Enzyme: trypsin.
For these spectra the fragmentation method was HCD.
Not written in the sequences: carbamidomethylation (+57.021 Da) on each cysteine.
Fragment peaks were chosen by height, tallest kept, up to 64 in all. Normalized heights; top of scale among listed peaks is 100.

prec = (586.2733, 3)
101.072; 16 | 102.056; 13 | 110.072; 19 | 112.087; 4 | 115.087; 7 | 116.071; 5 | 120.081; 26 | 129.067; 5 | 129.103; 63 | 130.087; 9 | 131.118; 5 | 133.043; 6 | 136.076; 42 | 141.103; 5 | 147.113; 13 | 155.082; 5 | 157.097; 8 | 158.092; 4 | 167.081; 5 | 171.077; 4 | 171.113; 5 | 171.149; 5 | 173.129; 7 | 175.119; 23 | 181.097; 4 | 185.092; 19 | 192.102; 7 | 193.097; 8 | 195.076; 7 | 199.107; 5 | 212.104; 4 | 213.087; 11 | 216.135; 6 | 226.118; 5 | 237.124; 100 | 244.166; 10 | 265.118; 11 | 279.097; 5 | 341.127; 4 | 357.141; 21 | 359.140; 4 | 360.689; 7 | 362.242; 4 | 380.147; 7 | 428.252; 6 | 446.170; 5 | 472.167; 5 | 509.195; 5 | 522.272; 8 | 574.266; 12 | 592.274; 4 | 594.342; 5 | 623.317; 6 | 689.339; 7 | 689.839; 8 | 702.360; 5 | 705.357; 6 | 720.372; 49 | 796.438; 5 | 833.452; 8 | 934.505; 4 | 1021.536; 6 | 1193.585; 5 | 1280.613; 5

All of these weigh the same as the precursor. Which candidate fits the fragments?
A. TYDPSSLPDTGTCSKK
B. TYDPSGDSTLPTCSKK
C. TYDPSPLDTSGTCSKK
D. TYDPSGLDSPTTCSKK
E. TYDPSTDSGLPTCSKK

B

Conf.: very high
Annotated peaks: 129.103 (y1-H2O), 130.087 (y1-NH3), 133.043 (imm C(cam)), 136.076 (imm Y), 147.113 (y1), 157.097 (internal PS-CO), 167.081 (internal PS-H2O), 171.113 (internal PT-CO), 181.097 (internal PT-H2O), 185.092 (internal PS), 199.107 (internal PT), 213.087 (internal DP), 216.135 (internal SK), 237.124 (a2), 265.118 (b2), 279.097 (internal YD), 341.127 (internal PTC-H2O), 357.141 (internal DPSG), 359.140 (internal PTC), 360.689 (y6²⁺), 362.242 (y3), 380.147 (b3), 446.170 (internal PTCS), 522.272 (y4), 574.266 (internal PTCSK), 623.317 (y5), 689.339 (y13²⁺), 689.839 (y13²⁺ isotope), 702.360 (y6-H2O), 720.372 (y6), 833.452 (y7), 934.505 (y8), 1021.536 (y9), 1193.585 (y11), 1280.613 (y12)